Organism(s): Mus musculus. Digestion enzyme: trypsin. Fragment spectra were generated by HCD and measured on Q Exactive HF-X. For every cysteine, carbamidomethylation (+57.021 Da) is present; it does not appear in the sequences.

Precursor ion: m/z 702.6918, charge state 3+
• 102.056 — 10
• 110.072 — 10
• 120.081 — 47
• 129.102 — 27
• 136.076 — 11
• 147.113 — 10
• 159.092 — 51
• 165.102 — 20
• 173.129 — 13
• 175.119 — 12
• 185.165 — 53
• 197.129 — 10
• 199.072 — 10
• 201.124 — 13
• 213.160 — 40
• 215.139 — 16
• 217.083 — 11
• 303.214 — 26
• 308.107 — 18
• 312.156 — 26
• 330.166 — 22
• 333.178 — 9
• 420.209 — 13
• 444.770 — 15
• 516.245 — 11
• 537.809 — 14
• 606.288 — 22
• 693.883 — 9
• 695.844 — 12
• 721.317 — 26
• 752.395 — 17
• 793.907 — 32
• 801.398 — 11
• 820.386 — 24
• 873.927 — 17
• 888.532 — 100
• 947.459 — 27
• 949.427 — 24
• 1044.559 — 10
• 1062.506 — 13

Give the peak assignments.
147.11  y1 +K
333.18  y3 +GE
420.21  y4 +S
606.29  y5 +W
721.32  y6 +D
820.39  y7 +V
949.43  y8 +E
1062.51  y9 +L
695.84  y12^2+ +KEA
793.91  y14^2+ +PV
873.93  y15^2+ +C
947.46  y16^2+ +F
213.16  b2 +VL
1044.56  b9
129.10  y1-H2O
185.17  a2
197.13  internal PV
308.11  internal FC
102.06  E immonium
120.08  F immonium
159.09  W immonium

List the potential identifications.
* VLFCPVKEALEVDWSGEK (almost certain)

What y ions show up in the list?
y1, y3, y4, y5, y6, y7, y8, y9, y12, y14, y15 and y16.

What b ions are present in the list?
b2 and b9.

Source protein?
SUMO-activating enzyme subunit 1 (Sae1, Q9R1T2), residues 215 to 232.

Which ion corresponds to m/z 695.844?
Identity of m/z 695.844: y12^2+ - the last 12 residues (KEALEVDWSGEK), charge 2+.